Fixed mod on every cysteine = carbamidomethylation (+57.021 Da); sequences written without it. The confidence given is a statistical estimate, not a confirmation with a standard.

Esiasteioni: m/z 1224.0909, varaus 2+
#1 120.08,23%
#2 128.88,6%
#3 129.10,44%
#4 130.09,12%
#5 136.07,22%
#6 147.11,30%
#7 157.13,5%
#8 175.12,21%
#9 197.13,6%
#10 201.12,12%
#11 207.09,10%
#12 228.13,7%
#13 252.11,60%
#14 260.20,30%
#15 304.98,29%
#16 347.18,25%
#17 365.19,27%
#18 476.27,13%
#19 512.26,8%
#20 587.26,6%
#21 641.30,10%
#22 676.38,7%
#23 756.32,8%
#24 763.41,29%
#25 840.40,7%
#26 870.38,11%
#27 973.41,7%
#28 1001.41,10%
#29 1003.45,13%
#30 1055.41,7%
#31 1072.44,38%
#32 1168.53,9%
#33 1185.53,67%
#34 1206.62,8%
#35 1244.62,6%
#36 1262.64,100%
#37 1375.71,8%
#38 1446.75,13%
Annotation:
| m/z | ion |
|---|---|
| 147.11 | y1 +K |
| 260.20 | y2 +L |
| 476.27 | y4 +TD |
| 676.38 | y6 +SL |
| 763.41 | y7 +S |
| 1262.64 | y12 |
| 1375.71 | y13 +L |
| 1446.75 | y14 +A |
| 252.11 | b2 +HN |
| 365.19 | b3 +L |
| 512.26 | b4 +F |
| 641.30 | b5 +E |
| 756.32 | b6 +D |
| 870.38 | b7 +N |
| 1001.41 | b8 +M |
| 1072.44 | b9 +A |
| 1185.53 | b10 +L |
| 129.10 | y1-H2O |
| 130.09 | y1-NH3 |
| 1244.62 | y12-H2O |
| 347.18 | b3-H2O |
| 1055.41 | b9-NH3 |
| 1168.53 | b10-NH3 |
| 973.41 | a8 |
| 201.12 | int. SL |
| 228.13 | int. NL |
| 587.26 | int. PSESVS |
| 120.08 | imm. F |
Peptide: HNLFEDNMALPSESVSSLTDLK [fairly confident]
Modified residues: none | Error: -0.6 ppm | Share of listed intensity explained: 83% | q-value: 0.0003 | Protein match: Protein Niban 1 (Niban1, Q3UW53) | Taxon: Mus musculus | Precursor neutral mass: 2446.167 Da | Order not fixed by the main ion series: H1-N2, P11-V15, S17-L18, T19-D20

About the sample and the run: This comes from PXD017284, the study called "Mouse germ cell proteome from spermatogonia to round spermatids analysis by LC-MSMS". The origin of the sample is Mus musculus. Experimental condition: material: male germ cells; fraction: fraction 2. Digestion of the proteins employed trypsin. The fragmentation method was HCD, and the measurements were made on Q Exactive HF.